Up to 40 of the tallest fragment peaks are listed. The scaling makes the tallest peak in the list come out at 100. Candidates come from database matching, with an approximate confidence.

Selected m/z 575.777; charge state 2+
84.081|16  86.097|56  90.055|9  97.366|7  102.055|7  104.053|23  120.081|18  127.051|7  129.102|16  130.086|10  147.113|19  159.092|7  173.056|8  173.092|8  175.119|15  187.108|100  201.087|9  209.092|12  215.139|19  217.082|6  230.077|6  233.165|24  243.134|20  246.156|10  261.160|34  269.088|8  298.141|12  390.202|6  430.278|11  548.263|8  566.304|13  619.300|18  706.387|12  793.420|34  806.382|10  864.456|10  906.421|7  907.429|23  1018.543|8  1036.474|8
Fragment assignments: 175.119 is y1 +R; 246.156 is y2 +A; 430.278 is y4 +AI; 706.387 is y6 +EF; 793.420 is y7 +S; 864.456 is y8 +A; 173.056 is b2 +GD; 230.077 is b3 +G; 269.088 is b4-18; 86.097 is L/I immonium; 102.055 is E immonium; 120.081 is F immonium
Peptide call: GDGGASEFAIAR
Confidence: firm
Cleavages seen: 8 of 11
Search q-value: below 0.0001
Protein match: Fervidolysin, Serine peptidase, MEROPS family S08A (Pden_0950, A1B0L7)
Position in protein: 317-328
Species: Paracoccus denitrificans
Neutral mass: 1149.539 Da

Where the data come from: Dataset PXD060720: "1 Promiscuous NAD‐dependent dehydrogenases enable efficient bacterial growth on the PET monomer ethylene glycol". Sample from Paracoccus denitrificans SD1. The sample: material: cells. The enzyme used for digestion was trypsin. MS/MS on Orbitrap Exploris 480, fragmentation by HCD.